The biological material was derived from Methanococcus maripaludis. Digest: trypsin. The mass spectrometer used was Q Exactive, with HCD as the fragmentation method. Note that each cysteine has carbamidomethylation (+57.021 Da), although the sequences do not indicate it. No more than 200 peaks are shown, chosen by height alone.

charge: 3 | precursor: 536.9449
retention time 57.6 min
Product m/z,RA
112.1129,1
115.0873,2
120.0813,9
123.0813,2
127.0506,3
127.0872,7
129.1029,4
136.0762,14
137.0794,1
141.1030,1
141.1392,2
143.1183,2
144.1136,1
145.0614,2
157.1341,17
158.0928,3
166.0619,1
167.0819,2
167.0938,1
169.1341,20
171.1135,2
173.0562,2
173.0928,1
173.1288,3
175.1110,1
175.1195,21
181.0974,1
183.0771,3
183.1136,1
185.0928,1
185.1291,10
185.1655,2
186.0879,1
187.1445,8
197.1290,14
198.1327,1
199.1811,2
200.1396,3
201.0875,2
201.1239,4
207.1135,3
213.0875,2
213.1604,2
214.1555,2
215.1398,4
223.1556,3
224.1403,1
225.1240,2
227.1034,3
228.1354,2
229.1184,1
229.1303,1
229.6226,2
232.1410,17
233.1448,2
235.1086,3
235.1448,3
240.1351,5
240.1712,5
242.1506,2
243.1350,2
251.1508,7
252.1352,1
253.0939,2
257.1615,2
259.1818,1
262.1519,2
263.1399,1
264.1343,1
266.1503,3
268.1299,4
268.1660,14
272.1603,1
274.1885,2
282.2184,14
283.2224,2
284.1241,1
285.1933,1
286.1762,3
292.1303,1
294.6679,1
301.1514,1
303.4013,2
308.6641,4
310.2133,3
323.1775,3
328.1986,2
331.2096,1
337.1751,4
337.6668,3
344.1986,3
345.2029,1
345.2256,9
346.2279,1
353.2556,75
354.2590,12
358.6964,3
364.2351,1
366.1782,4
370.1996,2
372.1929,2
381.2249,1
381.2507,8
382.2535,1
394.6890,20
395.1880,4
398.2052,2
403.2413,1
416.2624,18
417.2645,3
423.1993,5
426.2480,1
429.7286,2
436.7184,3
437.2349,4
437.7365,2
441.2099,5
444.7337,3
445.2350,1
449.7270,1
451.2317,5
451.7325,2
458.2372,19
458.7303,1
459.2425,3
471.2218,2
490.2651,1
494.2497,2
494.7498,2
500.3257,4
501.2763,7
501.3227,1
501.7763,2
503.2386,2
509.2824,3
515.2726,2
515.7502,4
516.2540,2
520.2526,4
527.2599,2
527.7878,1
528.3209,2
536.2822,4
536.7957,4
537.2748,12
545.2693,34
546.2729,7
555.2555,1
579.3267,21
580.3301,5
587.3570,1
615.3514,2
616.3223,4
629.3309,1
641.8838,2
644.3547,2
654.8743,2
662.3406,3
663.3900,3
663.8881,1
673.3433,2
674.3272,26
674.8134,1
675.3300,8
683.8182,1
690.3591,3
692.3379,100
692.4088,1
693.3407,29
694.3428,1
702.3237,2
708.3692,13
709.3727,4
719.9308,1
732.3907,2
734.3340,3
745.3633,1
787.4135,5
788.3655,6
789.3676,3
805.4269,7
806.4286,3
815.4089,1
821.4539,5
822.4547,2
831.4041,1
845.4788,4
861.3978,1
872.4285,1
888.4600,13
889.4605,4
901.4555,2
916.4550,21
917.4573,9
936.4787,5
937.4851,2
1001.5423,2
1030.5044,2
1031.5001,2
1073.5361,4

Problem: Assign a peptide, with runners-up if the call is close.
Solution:
  GDIHLHDLEYAAVR (confident)

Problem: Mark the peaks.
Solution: imm. Y (136.08); imm. Y iso1 (137.08); a2 (145.06); y1-NH3 (158.09); b2 (173.06); y1 (175.12); int(AAV) (242.15); y2-NH3 (257.16); b3-H2O (268.13); y2 (274.19); y3-NH3 (328.20); b6²⁺ (337.18); y3 (345.23); y3 iso1 (346.23); int(IHL) (364.24); int(DIH) (366.18); b7²⁺ (394.69); b7²⁺ iso1 (395.19); y4 (416.26); y4 iso1 (417.26); b4 (423.20); b8²⁺ (451.23); b8²⁺ iso1 (451.73); int(HLHD) (503.24); b9²⁺ (515.75); b9²⁺ iso1 (516.25); y5 (579.33); y5 iso1 (580.33); y11²⁺ (662.34); b6 (673.34); y6-H2O (690.36); y6 (708.37); y6 iso1 (709.37); b7 (788.37); b7 iso1 (789.37); y7 (821.45); y7 iso1 (822.45); b8 (901.46); y8 (936.48); y8 iso1 (937.49); b9 (1030.50); b9 iso1 (1031.50); y9 (1073.54)